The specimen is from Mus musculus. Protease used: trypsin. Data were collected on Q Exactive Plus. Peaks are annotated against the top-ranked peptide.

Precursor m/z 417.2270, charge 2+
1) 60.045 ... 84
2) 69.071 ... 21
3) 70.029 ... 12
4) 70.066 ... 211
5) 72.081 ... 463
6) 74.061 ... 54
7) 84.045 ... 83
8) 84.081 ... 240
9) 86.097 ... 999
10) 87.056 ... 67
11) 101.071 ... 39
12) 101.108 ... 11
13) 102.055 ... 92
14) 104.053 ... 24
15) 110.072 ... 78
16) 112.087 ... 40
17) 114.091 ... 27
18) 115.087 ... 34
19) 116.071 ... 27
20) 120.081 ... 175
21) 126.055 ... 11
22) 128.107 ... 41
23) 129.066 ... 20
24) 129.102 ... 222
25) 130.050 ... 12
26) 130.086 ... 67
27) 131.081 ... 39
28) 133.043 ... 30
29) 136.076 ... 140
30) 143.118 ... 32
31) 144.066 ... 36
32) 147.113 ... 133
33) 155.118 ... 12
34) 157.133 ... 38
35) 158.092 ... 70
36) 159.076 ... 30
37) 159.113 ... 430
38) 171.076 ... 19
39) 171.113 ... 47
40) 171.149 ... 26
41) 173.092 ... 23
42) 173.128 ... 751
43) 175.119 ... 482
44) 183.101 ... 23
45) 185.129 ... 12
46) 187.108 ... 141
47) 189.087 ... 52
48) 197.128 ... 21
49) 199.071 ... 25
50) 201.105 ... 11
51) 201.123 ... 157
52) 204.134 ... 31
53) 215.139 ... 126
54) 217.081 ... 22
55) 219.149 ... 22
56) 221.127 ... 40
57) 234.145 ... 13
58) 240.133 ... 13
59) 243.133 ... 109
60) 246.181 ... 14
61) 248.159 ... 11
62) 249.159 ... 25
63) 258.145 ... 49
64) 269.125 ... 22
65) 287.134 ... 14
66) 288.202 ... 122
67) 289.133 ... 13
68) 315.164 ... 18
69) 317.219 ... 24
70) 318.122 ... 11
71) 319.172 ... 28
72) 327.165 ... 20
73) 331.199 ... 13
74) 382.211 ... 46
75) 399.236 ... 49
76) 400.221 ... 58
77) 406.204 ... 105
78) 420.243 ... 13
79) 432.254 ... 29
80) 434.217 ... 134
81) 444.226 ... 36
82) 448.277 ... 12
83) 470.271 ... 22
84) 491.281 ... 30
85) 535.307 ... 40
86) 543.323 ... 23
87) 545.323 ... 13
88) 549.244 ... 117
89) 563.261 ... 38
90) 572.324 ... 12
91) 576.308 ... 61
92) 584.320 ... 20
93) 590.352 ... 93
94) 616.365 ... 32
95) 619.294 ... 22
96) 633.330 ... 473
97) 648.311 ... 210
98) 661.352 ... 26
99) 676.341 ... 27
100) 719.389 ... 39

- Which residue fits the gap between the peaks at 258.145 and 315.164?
  The match is glycine (G): gap 57.019, residue mass 57.021.

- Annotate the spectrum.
  175.12 y1+ +R; 319.17 y3+ +GS; 406.20 y4+ +S; 576.31 y6+ +GL; 633.33 y7+ +G; 201.12 b2+ +SL; 258.15 b3+ +G; 315.16 b4+ +G; 158.09 y1-NH3+; 240.13 b3-H2O+; 60.05 a1+; 173.13 a2+; 86.10 L/I immonium; 112.09 R-NH3 immonium

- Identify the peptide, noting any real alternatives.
  SLGGLSGSR - almost certain, 99%

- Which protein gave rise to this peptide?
  RUN domain-containing protein 3B (Rundc3b, Q6PDC0), residues 5 to 13.

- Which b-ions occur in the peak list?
  b2, b3 and b4.

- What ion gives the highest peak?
  The annotation at m/z 86.097 is L/I immonium, which stands for the immonium ion of leucine or isoleucine.

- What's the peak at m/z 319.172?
  At m/z 319.172 the ion is y3+, which denotes the last 3 residues (GSR), charge 1+.